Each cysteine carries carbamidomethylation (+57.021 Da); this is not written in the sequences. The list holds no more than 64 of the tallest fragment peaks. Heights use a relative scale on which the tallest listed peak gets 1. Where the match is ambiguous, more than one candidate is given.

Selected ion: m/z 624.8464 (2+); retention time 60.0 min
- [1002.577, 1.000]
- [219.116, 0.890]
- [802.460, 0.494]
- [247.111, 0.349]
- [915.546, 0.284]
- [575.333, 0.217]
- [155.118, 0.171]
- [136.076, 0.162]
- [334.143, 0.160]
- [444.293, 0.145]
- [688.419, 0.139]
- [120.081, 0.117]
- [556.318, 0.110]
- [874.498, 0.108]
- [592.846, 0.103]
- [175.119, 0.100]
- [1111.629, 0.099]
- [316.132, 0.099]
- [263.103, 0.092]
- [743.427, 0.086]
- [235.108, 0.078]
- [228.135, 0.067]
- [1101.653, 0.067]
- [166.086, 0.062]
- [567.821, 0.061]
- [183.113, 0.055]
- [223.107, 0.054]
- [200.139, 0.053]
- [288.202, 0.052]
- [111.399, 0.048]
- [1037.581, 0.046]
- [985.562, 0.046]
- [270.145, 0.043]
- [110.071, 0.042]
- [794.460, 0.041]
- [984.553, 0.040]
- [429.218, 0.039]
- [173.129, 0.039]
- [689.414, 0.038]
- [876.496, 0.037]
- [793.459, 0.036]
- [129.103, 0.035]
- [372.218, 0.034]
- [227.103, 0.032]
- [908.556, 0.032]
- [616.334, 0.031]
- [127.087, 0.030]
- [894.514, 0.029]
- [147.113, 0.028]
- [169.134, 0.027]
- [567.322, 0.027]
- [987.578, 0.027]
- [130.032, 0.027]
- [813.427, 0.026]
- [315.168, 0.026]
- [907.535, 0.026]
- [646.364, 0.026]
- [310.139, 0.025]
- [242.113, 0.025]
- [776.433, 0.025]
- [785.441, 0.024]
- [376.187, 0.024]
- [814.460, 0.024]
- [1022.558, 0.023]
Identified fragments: 175.119 = y1; 288.202 = y2; 444.293 = y4; 575.333 = y5; 688.419 = y6; 802.460 = y7; 915.546 = y8; 1002.577 = y9; 1101.653 = y10; 247.111 = b2; 334.143 = b3; 785.441 = y7-NH3; 183.113 = b2-CH4SO; 270.145 = b3-CH4SO; 316.132 = b3-H2O; 429.218 = b4-H2O; 219.116 = a2; 592.846 = precursor-CH4SO++; 616.334 = precursor-NH3++; 200.139 = int. IN-CO; 228.135 = int. IN; 315.168 = int. SIN
Leading candidate: M[Oxidation]VSINLMGVIR
Confidence in the match: 0.99
Competing matches: n/a
Modifications: oxidation on M1
Molecular formula: C53H97N15O15S2
Error: +4.2 ppm
Intensity explained: 67%
Bond coverage: 9 of 10
Protein: 15-hydroxyprostaglandin dehydrogenase [NAD(+)] (zgc:56585, A0A2U9B7U9)
Protein positions: 103-113
Precursor neutral mass: 1247.678 Da

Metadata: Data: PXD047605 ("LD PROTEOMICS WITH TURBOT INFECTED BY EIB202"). The analysed material came from Scophthalmus maximus. Experimental condition: material: liver lipid droplets; time: 48 hours post-injection; treatment: PBS injection (control). Protease used: trypsin. Tandem mass spectra were obtained on Q Exactive HF by means of HCD fragmentation.